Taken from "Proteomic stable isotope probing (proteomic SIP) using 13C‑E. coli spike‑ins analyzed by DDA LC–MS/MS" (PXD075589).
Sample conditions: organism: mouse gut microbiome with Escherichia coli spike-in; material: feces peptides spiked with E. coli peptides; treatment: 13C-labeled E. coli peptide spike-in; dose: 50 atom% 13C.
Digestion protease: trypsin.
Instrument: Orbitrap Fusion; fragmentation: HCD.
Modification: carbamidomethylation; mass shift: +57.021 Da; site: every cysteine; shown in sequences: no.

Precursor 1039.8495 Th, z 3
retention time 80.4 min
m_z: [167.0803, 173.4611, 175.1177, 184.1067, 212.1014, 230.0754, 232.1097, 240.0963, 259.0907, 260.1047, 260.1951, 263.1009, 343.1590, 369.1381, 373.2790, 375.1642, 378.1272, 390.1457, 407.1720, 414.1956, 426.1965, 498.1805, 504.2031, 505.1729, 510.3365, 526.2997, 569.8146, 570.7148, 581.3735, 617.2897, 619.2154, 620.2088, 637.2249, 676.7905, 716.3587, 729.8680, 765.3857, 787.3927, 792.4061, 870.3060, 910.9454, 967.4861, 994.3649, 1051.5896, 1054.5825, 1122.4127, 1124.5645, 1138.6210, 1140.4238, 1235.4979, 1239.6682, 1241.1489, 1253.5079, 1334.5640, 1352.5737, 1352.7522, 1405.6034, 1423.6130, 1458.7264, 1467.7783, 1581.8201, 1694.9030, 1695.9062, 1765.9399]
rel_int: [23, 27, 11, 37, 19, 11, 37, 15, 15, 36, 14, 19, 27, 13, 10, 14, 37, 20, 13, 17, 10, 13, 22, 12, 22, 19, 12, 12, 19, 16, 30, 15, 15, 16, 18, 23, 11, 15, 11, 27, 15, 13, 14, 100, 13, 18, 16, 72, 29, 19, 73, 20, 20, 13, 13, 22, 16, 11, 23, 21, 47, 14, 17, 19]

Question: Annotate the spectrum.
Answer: y(2) +LK = 260.20 | y(3) +L = 373.28 | y(4) +H = 510.34 | y(5) +A = 581.37 | y(9) = 1051.59 | y(9)++ = 526.30 | y(10) +S = 1138.62 | y(10)++ = 569.81 | y(11) +T = 1239.67 | y(12) +L = 1352.75 | y(13) +D = 1467.78 | y(14) +N = 1581.82 | y(15) +I = 1694.90 | y(16) +A = 1765.94 | y(22)++ = 1241.15 | b(2) +QM = 260.10 | b(3) +F = 407.17 | b(5) +DD = 637.22 | b(9) = 1140.42 | b(10) +I = 1253.51 | b(11) +V = 1352.57 | b(12) +A = 1423.61 | b(3)-NH3 = 390.15 | b(4)-NH3 = 505.17 | b(5)-H2O = 619.22 | b(9)-H2O = 1122.41 | b(10)-H2O = 1235.50 | b(11)-H2O = 1334.56 | b(12)-H2O = 1405.60 | a(2) = 232.11 | int PN-CO = 184.11 | int PN = 212.10 | int ND = 230.08 | int FD = 263.10 | int IND = 343.16 | int PNY = 375.16 | int FDD = 378.13 | int AIND = 414.20 | int PNYE = 504.20 | int PNYEI = 617.29 | int PNYEIV = 716.36 | y(15) 13C = 1695.91

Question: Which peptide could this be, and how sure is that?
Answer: QMFDDPNYEIVAINDLTSPEMLAHLLK
Probability correct: 99%

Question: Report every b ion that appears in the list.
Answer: b2, b3, b5, b9, b10, b11 and b12.